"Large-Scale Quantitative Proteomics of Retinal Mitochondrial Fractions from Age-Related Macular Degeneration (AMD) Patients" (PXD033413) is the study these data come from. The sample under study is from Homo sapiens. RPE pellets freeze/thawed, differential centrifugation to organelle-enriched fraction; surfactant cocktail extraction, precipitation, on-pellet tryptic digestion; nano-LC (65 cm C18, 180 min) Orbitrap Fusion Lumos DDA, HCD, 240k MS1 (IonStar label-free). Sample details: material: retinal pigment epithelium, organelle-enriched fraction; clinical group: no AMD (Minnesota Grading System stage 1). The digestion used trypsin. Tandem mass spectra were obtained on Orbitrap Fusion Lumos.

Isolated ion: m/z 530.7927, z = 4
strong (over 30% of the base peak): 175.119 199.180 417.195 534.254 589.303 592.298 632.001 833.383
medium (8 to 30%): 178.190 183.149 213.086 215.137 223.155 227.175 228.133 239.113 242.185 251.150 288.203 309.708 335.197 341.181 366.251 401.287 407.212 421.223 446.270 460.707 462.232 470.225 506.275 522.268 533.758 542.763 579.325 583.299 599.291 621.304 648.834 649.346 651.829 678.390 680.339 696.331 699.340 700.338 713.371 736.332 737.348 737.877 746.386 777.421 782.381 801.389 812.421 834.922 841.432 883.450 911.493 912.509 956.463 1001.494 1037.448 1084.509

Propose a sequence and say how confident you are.
  LLKPDKEIVQDGDHMIIR (very high)

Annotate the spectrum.
mz,ion
175.119,y1
288.203,y2
401.287,y3
335.197,y5++
841.432,y7
421.223,y7++
956.463,y8
1084.509,y9
542.763,y9++
592.298,y10++
648.834,y11++
713.371,y12++
834.922,y14++
883.450,y15++
589.303,y15+++
632.001,y16+++
227.175,b2
649.346,b17+++
470.225,y8-NH3++
533.758,y9-H2O++
534.254,y9-NH3++
583.299,y10-H2O++
199.180,a2
213.086,PD internal
228.133,VQ internal
242.185,LK internal
341.181,KPD internal

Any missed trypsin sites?
1 altogether: after K6.

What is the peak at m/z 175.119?
m/z 175.119, ion y1, the last residue (R), charge 1+.

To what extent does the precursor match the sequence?
The theoretical value, m/z 530.7938, yields a relative error of -2.0 ppm.